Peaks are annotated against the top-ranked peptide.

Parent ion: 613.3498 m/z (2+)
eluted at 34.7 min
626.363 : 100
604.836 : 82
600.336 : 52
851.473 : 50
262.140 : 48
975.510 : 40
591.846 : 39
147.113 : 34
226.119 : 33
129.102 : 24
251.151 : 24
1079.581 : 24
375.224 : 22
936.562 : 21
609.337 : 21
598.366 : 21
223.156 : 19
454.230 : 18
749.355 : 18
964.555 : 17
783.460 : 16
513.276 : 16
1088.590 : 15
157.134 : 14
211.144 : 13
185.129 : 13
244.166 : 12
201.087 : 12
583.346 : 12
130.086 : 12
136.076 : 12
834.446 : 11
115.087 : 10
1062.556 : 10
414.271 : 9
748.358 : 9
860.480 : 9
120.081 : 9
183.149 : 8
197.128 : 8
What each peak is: 147.113: y1 +K | 262.140: y2 +D | 375.224: y3 +I | 600.336: y5 +PQ | 513.276: b4 | 626.363: b5 +I | 851.473: b7 +PQ | 964.555: b8 +I | 1079.581: b9 +D | 129.102: y1-H2O | 130.086: y1-NH3 | 609.337: b5-NH3 | 834.446: b7-NH3 | 1062.556: b9-NH3 | 598.366: a5 | 936.562: a8 | 604.836: precursor-NH3(2+) | 157.134: AI-CO internal | 183.149: IP-CO internal | 185.129: AI internal | 201.087: EA internal | 211.144: IP internal | 226.119: PQ internal | 454.230: PQID internal
Best hit: [Carbamyl]-RIEAIPQIDK
P(correct): 35%
Measured neutral mass: 1224.685 Da

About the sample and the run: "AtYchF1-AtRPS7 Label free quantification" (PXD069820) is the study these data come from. Taxonomy: Arabidopsis thaliana. Experimental condition: material: whole seedlings; time: 11 days old. Digestion: trypsin. Spectra were recorded on Orbitrap Fusion Lumos using HCD fragmentation.